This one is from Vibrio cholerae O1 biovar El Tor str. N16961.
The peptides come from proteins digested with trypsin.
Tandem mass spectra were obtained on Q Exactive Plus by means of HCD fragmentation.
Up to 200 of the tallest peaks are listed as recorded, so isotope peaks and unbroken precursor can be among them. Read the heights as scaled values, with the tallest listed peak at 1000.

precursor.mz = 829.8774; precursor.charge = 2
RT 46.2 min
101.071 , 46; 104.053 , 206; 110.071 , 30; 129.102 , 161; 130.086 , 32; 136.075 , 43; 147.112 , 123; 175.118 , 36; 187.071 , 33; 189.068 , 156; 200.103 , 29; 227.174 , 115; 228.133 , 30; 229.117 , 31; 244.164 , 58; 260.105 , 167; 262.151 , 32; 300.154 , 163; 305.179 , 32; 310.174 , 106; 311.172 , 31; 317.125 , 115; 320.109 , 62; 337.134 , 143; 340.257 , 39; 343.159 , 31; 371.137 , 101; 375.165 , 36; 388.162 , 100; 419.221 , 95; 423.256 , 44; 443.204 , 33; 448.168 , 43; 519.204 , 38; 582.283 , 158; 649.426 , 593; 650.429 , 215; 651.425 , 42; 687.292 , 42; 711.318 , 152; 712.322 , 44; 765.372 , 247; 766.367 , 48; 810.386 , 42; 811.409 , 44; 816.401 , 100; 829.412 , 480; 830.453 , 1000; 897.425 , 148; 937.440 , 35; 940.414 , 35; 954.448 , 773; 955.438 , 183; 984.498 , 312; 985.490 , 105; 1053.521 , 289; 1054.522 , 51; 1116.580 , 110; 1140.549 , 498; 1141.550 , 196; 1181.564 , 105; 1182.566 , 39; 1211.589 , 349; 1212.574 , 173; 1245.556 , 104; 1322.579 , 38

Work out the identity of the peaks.
mz,ion
147.112,y1 +K
305.179,y3 +SA
419.221,y4 +N
582.283,y5 +Y
711.318,y6 +E
810.386,y7 +V
897.425,y8 +S
954.448,y9 +G
1053.521,y10 +V
1140.549,y11 +S
1211.589,y12 +A
189.068,b2 +MG
320.109,b3 +M
448.168,b4 +Q
519.204,b5 +A
129.102,y1-H2O
130.086,y1-NH3
937.440,y9-NH3
687.292,b7-H2O
200.103,int(QA)
229.117,int(VE)
260.105,int(MQ)
317.125,int(GMQ)
388.162,int(GMQA)
101.071,immonium Q
104.053,immonium M
136.075,immonium Y
712.322,y6 isotope
1054.522,y10 isotope
1141.550,y11 isotope

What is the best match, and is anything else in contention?
MGMQASVGSVEYNSAK
Estimated confidence: 0.99

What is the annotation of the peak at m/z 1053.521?
The ion at m/z 1053.521 is y10, corresponding to the last 10 residues (VGSVEYNSAK), charge 1+.

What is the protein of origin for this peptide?
Sialic acid-binding periplasmic protein SiaP (siaP, Q9KR64), residues 28 to 43.

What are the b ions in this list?
b2, b3, b4 and b5.

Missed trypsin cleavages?
Zero.